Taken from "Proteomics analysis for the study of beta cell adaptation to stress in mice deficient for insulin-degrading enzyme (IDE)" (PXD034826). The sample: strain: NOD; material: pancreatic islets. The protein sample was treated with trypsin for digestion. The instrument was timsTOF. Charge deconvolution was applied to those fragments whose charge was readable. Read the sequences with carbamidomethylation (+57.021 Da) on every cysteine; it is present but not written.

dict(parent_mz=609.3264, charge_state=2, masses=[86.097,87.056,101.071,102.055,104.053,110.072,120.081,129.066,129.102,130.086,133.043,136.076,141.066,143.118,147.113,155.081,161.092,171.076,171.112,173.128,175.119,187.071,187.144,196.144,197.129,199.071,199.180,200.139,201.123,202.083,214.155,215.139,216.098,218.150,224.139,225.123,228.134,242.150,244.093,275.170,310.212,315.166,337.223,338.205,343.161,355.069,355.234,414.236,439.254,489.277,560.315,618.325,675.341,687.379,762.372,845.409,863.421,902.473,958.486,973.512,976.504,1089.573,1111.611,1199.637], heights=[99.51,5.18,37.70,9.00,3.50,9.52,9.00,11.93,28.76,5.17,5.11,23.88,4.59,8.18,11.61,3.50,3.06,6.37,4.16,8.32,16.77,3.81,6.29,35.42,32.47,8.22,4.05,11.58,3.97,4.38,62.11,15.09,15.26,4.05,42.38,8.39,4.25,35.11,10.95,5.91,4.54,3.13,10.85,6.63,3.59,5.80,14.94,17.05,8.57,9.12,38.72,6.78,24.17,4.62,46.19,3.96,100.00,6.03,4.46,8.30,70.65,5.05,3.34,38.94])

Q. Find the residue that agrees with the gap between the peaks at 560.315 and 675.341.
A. Delta = 115.026; match: aspartate (D) (residue mass 115.027).

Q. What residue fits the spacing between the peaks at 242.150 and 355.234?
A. They sit 113.084 apart, and that matches leucine or isoleucine (L/I) (residue mass 113.084).

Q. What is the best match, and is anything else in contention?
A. QLITSDASNIR 99%

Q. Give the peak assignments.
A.
- 175.119: y1
- 489.277: y4
- 560.315: y5
- 675.341: y6
- 762.372: y7
- 863.421: y8
- 976.504: y9
- 242.150: b2
- 355.234: b3
- 845.409: y8-H2O
- 958.486: y9-H2O
- 224.139: b2-H2O
- 225.123: b2-NH3
- 337.223: b3-H2O
- 338.205: b3-NH3
- 439.254: b4-NH3
- 101.071: a1
- 214.155: a2
- 187.071: int DA
- 187.144: int IT-CO
- 197.129: int IT-H2O
- 200.139: int NI-CO
- 202.083: int SN
- 215.139: int IT
- 228.134: int NI
- 315.166: int SNI
- 86.097: imm. L/I
- 87.056: imm. N

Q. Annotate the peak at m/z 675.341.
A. Peak at m/z 675.341, assigned y6: the last 6 residues (DASNIR), charge 1+.

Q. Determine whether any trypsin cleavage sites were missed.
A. Zero.

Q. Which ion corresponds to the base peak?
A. What appears at m/z 863.421 is y8, namely the last 8 residues (TSDASNIR), charge 1+.

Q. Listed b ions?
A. b2 and b3.